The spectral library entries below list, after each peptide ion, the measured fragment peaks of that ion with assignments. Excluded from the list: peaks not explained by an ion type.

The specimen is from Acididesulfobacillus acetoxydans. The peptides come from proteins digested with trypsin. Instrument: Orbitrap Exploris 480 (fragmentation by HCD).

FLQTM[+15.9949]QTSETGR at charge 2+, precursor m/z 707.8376
101.0718(657) (Imm-Q)
120.0819(680) (Imm-F)
175.1207(506) (y1)
233.1657(930) (a2)
261.1622(292) (b2)
333.1921(299) (y3)
389.2215(324) (b3)
549.2668(330) (y5)
568.7582(570) (y10-H2O^2)
569.2631(629) (y10-H2O^2 iso1)
650.3101(854) (y6)
699.3327(559) (prec-NH3^2)
761.3502(216) (y7-NH3)
778.3779(623) (y7)
925.4203(381) (y8)
1026.4469(999) (y9)
1154.5328(392) (y10)
Posterior probability: 0.99

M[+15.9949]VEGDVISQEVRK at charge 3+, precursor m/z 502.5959
102.0557(162) (Imm-E)
129.1031(596) (y1-H2O)
130.0870(176) (y1-NH3)
147.1144(266) (y1)
219.1173(367) (a2)
303.2172(149) (y2)
373.7145(212) (y6^2)
481.2605(264) (prec-CH4SO^3)
531.3270(251) (y4)
583.2769(381) (b6-CH4SO)
630.3345(159) (y11^2)
630.8383(247) (y11^2 iso1)
659.3809(227) (y5)
728.3925(143) (y6-H2O)
729.3931(201) (y6-NH3)
746.4169(999) (y6)
859.5084(186) (y7)
Posterior probability: 0.99